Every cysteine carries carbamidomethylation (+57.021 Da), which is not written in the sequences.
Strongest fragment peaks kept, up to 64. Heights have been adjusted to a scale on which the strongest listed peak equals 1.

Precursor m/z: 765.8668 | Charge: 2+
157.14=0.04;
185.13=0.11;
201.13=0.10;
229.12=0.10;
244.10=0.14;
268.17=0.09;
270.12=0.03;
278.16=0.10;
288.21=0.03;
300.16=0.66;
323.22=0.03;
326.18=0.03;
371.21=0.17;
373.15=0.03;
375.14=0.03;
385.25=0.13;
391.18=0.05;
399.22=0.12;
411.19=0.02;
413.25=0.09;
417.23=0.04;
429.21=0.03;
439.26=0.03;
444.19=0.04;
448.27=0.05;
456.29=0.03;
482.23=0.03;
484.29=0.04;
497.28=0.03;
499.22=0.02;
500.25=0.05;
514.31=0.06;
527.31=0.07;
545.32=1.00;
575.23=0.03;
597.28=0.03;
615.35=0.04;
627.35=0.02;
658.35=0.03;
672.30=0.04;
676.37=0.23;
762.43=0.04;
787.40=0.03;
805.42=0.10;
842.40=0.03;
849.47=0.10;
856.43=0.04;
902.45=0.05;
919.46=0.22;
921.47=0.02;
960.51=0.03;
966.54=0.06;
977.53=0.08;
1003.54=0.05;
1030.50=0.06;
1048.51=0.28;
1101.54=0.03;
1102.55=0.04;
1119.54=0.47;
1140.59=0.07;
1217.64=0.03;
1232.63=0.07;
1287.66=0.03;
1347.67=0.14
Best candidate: DQFYQSFTPEIR
Estimated confidence: probable, 90%
Modified residues: none
Elemental formula: C70H99N17O22
Error: +2.6 ppm
Backbone bonds with an ion: 9 of 11
Source protein: Histamine N-methyltransferase (hnmt, A0A671XNE4)
Taxon: Sparus aurata
Measured neutral mass: 1529.719 Da
Order taken from the database: D1-Q2, I11-R12
Interpreted peaks: 244.10 b2+, 399.22 y3-H2O+, 849.47 y7+, 977.53 y8+, 1140.59 y9+, 514.31 y4+, 391.18 b3+, 417.23 y3+, 615.35 y5+, 762.43 y6+, 157.14 y1-H2O+, 288.21 y2+, 1287.66 y10+, 373.15 b3-H2O+, 597.28 y5-H2O+, 960.51 y8-NH3+, 270.12 y2-H2O+, 497.28 y4-NH3+

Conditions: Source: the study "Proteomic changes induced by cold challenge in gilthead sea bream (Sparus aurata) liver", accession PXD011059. Organism: Sparus aurata. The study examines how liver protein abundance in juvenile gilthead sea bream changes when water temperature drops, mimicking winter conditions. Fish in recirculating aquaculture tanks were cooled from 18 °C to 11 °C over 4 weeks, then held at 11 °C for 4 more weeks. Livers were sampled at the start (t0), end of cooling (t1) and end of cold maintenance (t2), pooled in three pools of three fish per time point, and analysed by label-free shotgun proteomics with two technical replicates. Conditions of this sample: material: liver (pool of three fish); time: t2 (end of 4-week cold maintenance at 11 °C); medium: experimental feed formulation; setting: recirculating aquaculture system tanks; extract: urea/thiourea/CHAPS protein extract, filter-aided tryptic digest. The proteins had been digested by trypsin. Data acquired on Q-Tof Ultima. MS2 resolution: low (0.5 m/z tolerance).